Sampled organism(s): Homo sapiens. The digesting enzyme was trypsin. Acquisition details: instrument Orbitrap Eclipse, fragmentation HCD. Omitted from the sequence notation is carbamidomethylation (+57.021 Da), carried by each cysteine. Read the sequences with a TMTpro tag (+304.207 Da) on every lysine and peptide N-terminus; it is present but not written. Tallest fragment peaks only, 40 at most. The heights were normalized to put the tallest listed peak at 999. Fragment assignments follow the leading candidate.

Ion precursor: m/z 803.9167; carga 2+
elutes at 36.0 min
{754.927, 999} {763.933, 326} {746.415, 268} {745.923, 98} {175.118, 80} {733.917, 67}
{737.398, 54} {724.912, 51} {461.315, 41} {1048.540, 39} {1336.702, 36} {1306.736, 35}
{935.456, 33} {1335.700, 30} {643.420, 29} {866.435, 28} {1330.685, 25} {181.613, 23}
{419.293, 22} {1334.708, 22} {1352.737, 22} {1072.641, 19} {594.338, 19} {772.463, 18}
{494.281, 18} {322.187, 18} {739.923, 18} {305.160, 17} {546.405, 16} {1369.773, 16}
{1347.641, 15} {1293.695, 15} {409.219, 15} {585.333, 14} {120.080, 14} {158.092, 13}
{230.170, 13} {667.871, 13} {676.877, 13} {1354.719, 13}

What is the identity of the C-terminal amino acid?
That is arginine (R).

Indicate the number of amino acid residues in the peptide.
The peptide is 10 residues long.

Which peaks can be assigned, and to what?
175.118,y1 +R
322.187,y2 +F
409.219,y3 +S
737.398,y6 +SQL
866.435,y7 +E
461.315,b1 +R
158.092,y1-NH3
305.160,y2-NH3
935.456,y8-H3PO4
1048.540,y9-H3PO4
643.420,b3-H3PO4
772.463,b4-H3PO4
494.281,b6-H3PO4++
594.338,b8-H3PO4++
667.871,b9-H3PO4++
546.405,a2
754.927,precursor-H3PO4++
120.080,imm. F

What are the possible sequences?
1. RLS[+79.9663]ESQLSFR - high

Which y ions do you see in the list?
y1, y2, y3, y6 and y7.

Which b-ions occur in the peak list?
b1.

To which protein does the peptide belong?
RNA-binding protein 14 (RBM14, Q96PK6), residues 616 to 625.